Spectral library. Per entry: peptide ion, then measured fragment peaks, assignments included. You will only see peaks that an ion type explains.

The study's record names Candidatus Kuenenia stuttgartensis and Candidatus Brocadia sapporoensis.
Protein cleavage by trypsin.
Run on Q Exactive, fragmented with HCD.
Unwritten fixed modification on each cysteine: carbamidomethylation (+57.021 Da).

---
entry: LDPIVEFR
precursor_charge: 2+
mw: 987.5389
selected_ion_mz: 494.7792
ms2:
- mz: 70.066
  intensity: 665
  annotation: "immonium P"
- mz: 72.082
  intensity: 460
  annotation: "immonium V"
- mz: 84.045
  intensity: 87
  annotation: "immonium E-H2O"
- mz: 86.097
  intensity: 999
  annotation: "immonium L/I"
- mz: 88.040
  intensity: 44
  annotation: "immonium D"
- mz: 102.056
  intensity: 61
  annotation: "immonium E"
- mz: 112.088
  intensity: 26
  annotation: "immonium R-NH3"
- mz: 120.081
  intensity: 327
  annotation: "immonium F"
- mz: 158.093
  intensity: 26
  annotation: "y1-NH3"
- mz: 175.120
  intensity: 135
  annotation: "y1"
- mz: 183.150
  intensity: 338
  annotation: "internal-PI-CO"
- mz: 185.093
  intensity: 22
  annotation: "internal-DP-CO"
- mz: 201.124
  intensity: 129
  annotation: "a2"
- mz: 211.145
  intensity: 145
  annotation: "internal-PI"
- mz: 213.088
  intensity: 23
  annotation: "internal-DP"
- mz: 229.119
  intensity: 62
  annotation: "b2"
- mz: 305.162
  intensity: 23
  annotation: "y2-NH3"
- mz: 322.189
  intensity: 163
  annotation: "y2"
- mz: 380.723
  intensity: 53
  annotation: "y6^2+"
- mz: 451.232
  intensity: 48
  annotation: "y3"
- mz: 550.301
  intensity: 272
  annotation: "y4"
- mz: 663.385
  intensity: 120
  annotation: "y5"
- mz: 760.438
  intensity: 109
  annotation: "y6"
Conf.: high, 99%